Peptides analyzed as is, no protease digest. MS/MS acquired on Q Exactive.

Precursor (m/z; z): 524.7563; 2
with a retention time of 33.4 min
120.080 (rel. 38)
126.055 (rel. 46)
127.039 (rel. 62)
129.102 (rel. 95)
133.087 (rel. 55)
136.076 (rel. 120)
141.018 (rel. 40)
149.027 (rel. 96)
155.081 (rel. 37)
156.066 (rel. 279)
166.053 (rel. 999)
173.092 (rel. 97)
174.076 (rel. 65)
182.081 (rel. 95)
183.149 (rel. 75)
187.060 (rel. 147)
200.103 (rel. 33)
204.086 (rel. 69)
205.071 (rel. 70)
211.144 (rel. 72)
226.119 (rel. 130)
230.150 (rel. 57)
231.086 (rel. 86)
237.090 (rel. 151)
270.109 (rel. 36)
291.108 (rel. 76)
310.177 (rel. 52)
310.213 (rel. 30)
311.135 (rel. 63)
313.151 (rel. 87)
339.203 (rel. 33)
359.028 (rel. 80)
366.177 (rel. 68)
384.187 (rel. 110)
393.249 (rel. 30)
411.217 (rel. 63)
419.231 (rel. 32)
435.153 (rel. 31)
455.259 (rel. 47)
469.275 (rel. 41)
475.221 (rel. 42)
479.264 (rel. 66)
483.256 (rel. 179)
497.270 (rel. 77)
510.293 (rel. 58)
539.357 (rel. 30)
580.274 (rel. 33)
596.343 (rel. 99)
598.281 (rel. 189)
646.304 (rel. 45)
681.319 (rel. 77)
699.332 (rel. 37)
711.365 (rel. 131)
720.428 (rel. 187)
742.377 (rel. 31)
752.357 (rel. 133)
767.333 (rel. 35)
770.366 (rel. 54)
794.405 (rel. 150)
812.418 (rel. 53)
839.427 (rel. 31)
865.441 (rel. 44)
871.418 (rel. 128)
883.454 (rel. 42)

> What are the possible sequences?
IPQSAVDTAM[+15.9949], probability 0.99

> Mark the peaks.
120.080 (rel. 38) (unassigned)
126.055 (rel. 46) (unassigned)
127.039 (rel. 62) (unassigned)
129.102 (rel. 95) (unassigned)
133.087 (rel. 55) (unassigned)
136.076 (rel. 120) (unassigned)
141.018 (rel. 40) (unassigned)
149.027 (rel. 96) (unassigned)
155.081 (rel. 37) (unassigned)
156.066 (rel. 279) (unassigned)
166.053 (rel. 999) (y1)
173.092 (rel. 97) (y2-CH4SO)
174.076 (rel. 65) (unassigned)
182.081 (rel. 95) (unassigned)
183.149 (rel. 75) (a2)
187.060 (rel. 147) (unassigned)
200.103 (rel. 33) (unassigned)
204.086 (rel. 69) (unassigned)
205.071 (rel. 70) (unassigned)
211.144 (rel. 72) (b2)
226.119 (rel. 130) (unassigned)
230.150 (rel. 57) (unassigned)
231.086 (rel. 86) (unassigned)
237.090 (rel. 151) (y2)
270.109 (rel. 36) (unassigned)
291.108 (rel. 76) (unassigned)
310.177 (rel. 52) (unassigned)
310.213 (rel. 30) (unassigned)
311.135 (rel. 63) (unassigned)
313.151 (rel. 87) (internal PQS)
339.203 (rel. 33) (b3)
359.028 (rel. 80) (unassigned)
366.177 (rel. 68) (unassigned)
384.187 (rel. 110) (internal PQSA)
393.249 (rel. 30) (unassigned)
411.217 (rel. 63) (unassigned)
419.231 (rel. 32) (unassigned)
435.153 (rel. 31) (y4-H2O)
455.259 (rel. 47) (unassigned)
469.275 (rel. 41) (a5)
475.221 (rel. 42) (unassigned)
479.264 (rel. 66) (b5-H2O)
483.256 (rel. 179) (internal PQSAV)
497.270 (rel. 77) (b5)
510.293 (rel. 58) (unassigned)
539.357 (rel. 30) (unassigned)
580.274 (rel. 33) (unassigned)
596.343 (rel. 99) (b6)
598.281 (rel. 189) (internal PQSAVD)
646.304 (rel. 45) (y7-CH4SO)
681.319 (rel. 77) (unassigned)
699.332 (rel. 37) (unassigned)
711.365 (rel. 131) (b7)
720.428 (rel. 187) (unassigned)
742.377 (rel. 31) (unassigned)
752.357 (rel. 133) (unassigned)
767.333 (rel. 35) (unassigned)
770.366 (rel. 54) (unassigned)
794.405 (rel. 150) (b8-H2O)
812.418 (rel. 53) (b8)
839.427 (rel. 31) (unassigned)
865.441 (rel. 44) (b9-H2O)
871.418 (rel. 128) (y9-CH4SO)
883.454 (rel. 42) (b9)

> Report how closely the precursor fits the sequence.
The calculated m/z is 524.7526, so the error is +7.0 ppm.